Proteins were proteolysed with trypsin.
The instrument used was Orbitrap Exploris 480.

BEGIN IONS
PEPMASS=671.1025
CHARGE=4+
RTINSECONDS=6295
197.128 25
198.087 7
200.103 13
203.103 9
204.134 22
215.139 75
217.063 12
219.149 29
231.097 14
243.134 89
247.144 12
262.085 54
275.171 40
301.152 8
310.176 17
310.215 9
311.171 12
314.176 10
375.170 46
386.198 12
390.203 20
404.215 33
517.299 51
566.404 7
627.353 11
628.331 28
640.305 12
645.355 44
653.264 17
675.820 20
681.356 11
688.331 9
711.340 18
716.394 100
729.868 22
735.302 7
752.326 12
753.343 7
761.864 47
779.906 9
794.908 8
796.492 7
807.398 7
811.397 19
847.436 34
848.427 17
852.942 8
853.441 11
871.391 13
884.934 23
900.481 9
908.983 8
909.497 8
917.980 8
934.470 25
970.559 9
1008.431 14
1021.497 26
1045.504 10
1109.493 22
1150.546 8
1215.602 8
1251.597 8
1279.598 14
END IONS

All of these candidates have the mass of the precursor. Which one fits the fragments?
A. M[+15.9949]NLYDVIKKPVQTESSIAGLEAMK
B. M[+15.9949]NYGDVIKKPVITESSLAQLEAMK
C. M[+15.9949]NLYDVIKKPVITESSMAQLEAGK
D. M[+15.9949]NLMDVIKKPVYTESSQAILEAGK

Answer: C, M[+15.9949]NLYDVIKKPVITESSMAQLEAGK.

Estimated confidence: 99%
Peak annotations:
204.134	y2+
275.171	y3+
404.215	y4+
517.299	y5+
645.355	y6+
716.394	y7+
847.436	y8+
934.470	y9+
1021.497	y10+
1150.546	y11+
1251.597	y12+
908.983	y17++
262.085	b2+
375.170	b3+
653.264	b5+
752.326	b6+
917.980	b16++
386.198	y4-H2O+
627.353	y6-H2O+
628.331	y6-NH3+
314.176	y6-H2O++
900.481	y17-NH3++
198.087	b2-CH4SO+
311.171	b3-CH4SO+
688.331	b6-CH4SO+
735.302	b6-NH3+
197.128	int(PV)
200.103	int(AQ)
203.103	int(TE-CO)
215.139	int(IT)
231.097	int(TE)
243.134	int(LE)
310.215	int(PVI)